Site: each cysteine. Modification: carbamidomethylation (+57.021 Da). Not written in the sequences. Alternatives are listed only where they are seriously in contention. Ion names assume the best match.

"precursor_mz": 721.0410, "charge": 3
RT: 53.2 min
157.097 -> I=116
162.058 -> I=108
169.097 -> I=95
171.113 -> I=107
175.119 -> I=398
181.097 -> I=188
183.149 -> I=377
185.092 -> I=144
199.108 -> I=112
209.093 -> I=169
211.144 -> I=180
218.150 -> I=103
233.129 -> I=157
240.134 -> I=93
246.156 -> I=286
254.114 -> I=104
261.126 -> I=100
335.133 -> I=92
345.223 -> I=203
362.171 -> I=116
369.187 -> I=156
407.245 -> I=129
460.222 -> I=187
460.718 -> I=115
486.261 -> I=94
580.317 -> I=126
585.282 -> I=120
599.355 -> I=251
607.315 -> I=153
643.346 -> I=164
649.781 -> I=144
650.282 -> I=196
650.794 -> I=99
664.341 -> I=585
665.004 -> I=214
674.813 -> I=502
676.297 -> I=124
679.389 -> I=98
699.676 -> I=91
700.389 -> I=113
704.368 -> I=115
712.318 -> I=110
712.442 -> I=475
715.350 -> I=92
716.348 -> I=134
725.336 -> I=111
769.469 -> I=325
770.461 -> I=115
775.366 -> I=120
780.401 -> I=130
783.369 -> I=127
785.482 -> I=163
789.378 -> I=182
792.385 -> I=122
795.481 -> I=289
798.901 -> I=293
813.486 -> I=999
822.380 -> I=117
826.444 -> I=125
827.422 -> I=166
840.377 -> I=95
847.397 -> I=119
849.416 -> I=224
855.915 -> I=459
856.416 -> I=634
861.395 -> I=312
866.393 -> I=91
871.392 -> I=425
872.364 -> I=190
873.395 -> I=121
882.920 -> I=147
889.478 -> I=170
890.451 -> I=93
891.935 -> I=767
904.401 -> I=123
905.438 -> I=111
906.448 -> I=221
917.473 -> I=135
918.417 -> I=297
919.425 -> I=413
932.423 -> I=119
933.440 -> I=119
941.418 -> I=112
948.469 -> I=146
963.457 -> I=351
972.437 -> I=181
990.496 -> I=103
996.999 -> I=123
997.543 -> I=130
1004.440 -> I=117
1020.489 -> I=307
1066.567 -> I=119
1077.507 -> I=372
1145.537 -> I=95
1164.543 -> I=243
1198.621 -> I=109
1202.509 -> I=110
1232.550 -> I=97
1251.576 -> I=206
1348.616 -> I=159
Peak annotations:
175.119: y1 +R
246.156: y2 +A
345.223: y3 +V
607.315: y5 +FD
664.341: y6 +G
792.385: y7 +Q
849.416: y8 +G
906.448: y9 +G
963.457: y10 +G
1020.489: y11 +G
1077.507: y12 +G
1164.543: y13 +S
1251.576: y14 +S
1348.616: y15 +P
674.813: y15++
725.336: y16++ +T
486.261: b4
599.355: b5 +L
712.442: b6 +L
813.486: b7 +T
407.245: b7++
1198.621: b12
775.366: y7-NH3
716.348: y16-H2O++
795.481: b7-H2O
785.482: a7
715.350: precursor-NH3+++
362.171: internal FDV
First choice: LRSELLTPSSGGGGGQGFDVAR
Confidence: confident
Formula: C91H149N29O32
Calculated mass: 2160.0923 Da
Protein match: DRG2, developmentally regulated GTPase 2 (DRG2, D8LAY4)
Residues the ladder does not order: L1-E4, F18-D19

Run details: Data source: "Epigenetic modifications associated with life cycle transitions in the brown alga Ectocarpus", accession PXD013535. The sample is from Ectocarpus siliculosus. Experimental condition: strain: Ec32; material: histones from isolated nuclei; extract: acid-extracted histones, SDS-PAGE gel band, protease digest. Proteins were cut into peptides with trypsin. Which instrument and fragmentation? Q Exactive HF-X and HCD.